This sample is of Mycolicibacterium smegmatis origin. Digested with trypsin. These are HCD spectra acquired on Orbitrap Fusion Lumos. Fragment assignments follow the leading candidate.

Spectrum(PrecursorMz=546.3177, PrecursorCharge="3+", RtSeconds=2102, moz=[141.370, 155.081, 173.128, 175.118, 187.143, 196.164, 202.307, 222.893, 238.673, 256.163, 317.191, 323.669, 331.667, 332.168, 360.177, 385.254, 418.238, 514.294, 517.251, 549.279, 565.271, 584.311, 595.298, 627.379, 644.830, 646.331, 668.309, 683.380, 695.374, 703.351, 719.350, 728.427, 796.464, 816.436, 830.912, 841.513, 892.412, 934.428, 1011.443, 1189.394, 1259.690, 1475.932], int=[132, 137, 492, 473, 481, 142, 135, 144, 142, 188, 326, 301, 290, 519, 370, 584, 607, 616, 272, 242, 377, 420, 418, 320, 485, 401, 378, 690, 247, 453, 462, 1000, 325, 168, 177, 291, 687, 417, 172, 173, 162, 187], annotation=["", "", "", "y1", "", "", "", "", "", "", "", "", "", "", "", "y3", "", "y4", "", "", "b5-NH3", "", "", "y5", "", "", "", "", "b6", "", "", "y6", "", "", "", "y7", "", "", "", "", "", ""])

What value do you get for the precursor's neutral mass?
1635.931 Da, where the mass equals 3 times (m/z − 1.00728).

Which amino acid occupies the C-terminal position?
Arginine [R].

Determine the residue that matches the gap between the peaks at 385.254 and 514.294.
It works out to 129.040, which fits glutamate (E) (residue mass 129.043).

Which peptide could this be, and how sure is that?
NPNKQLTITIEPIR
Assignment confidence: confident, 99%

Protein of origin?
succinate dehydrogenase (sdhB, I7G4J1), residues 108 to 121.

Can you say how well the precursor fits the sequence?
The mass error is +0.3 ppm, as the calculated m/z is 546.3175.

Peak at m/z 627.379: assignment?
What appears at m/z 627.379 is y5, namely the last 5 residues (IEPIR), charge 1+.

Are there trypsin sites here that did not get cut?
Yes, 1; the enzyme did not cut after K4.